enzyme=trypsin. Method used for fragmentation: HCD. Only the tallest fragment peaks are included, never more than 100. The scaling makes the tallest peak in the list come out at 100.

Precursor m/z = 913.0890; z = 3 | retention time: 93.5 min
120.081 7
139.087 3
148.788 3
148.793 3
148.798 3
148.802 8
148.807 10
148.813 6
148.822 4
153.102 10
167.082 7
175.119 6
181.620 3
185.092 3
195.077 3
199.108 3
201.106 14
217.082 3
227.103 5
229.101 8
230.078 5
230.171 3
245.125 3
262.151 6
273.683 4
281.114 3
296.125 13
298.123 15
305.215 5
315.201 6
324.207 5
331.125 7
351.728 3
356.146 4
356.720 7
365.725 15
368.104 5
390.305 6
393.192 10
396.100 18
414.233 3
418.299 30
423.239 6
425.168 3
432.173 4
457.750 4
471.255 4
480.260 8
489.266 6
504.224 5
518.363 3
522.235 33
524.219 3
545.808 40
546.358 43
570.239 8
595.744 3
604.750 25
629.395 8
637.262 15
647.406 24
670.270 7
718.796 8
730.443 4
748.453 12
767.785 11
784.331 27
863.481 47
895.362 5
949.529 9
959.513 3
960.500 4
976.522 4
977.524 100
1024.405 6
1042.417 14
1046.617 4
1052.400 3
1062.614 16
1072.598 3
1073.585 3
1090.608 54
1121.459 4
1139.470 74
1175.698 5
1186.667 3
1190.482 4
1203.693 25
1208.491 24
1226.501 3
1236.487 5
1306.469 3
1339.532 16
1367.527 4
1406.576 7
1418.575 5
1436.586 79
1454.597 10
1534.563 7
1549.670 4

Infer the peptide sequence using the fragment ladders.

From precursor m/z 913.0890 and charge 3+, the neutral mass comes to 2736.245 Da.

Reading the y ions from the C-terminus, with water plus a proton (19.018) as the start:
y1 175.119: +156.101 = R
y2 262.151: +87.032 = S
y3 393.192: +131.041 = M
y4 522.235: +129.043 = E
y5 637.262: +115.027 = D
y6 784.331: +147.069 = F
y8 1042.417: +258.086 = tentatively E + E
y9 1139.470: +97.053 = P
y10 1306.469: +166.999 = S(+79.97)
y12 1534.563: +228.094 = a gap, perhaps D + L/I, or E + V, or M + P, or N + N
From: last y ion; to: whole peptide (MH+); difference: 1202.69 = a stretch that the mass alone does not identify

b series, reading in from the N-terminus, initial value a proton (1.007):
b1 418.299: +417.292 = L/I with the terminal +304.21
b2 546.358: +128.059 = Q
b3 647.406: +101.048 = T
b4 748.453: +101.047 = T
b5 863.481: +115.028 = D
b6 977.524: +114.043 = N
b7 1090.608: +113.084 = L/I
b8 1203.693: +113.085 = L/I

So far the sequence reads (tmtpro)-LQTTDNLL<228.094>S(ph)P<258.086>FDEMSR, with masses in place of the unread parts. Read L as L or I.

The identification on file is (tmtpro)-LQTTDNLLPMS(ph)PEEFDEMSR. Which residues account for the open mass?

PM accounts for the 228.094 gap (calc. 228.093).
EE accounts for the 258.086 gap (calc. 258.085).
The whole peptide comes to 2736.235 Da, against 2736.245 measured.

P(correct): 0.99
Fragment ions:
y1: 175.12
y2: 262.15
y3: 393.19
y4: 522.24
y5: 637.26
y6: 784.33
y8: 1042.42
y9: 1139.47
y9²⁺: 570.24
y10: 1306.47
y12: 1534.56
y12²⁺: 767.79
b1: 418.30
b2: 546.36
b3: 647.41
b4: 748.45
b5: 863.48
b6: 977.52
b7: 1090.61
b8: 1203.69
y2-NH3: 245.13
y4-H2O: 504.22
y7-H2O: 895.36
y8-H2O: 1024.41
y9-H2O: 1121.46
y10-H3PO4: 1208.49
y10-H3PO4²⁺: 604.75
y11-H3PO4: 1339.53
y11-H3PO4²⁺: 670.27
y12-H3PO4: 1436.59
y12-H3PO4²⁺: 718.80
y13-H3PO4: 1549.67
b3-H2O: 629.40
b4-H2O: 730.44
b6-H2O: 959.51
b6-NH3: 960.50
b7-H2O: 1072.60
b7-NH3: 1073.59
b8-NH3: 1186.67
a1: 390.31
a2: 518.36
a6: 949.53
a7: 1062.61
a8: 1175.70
internal-PE-CO: 199.11
internal-PM-CO: 201.11
internal-TD: 217.08
internal-PE: 227.10
internal-PM: 229.10
internal-DN: 230.08
internal-TDN: 331.13
internal-PEE: 356.15
internal-PMS(ph): 396.10
internal-TTDN: 432.17
imm(F): 120.08
intact tag: 305.22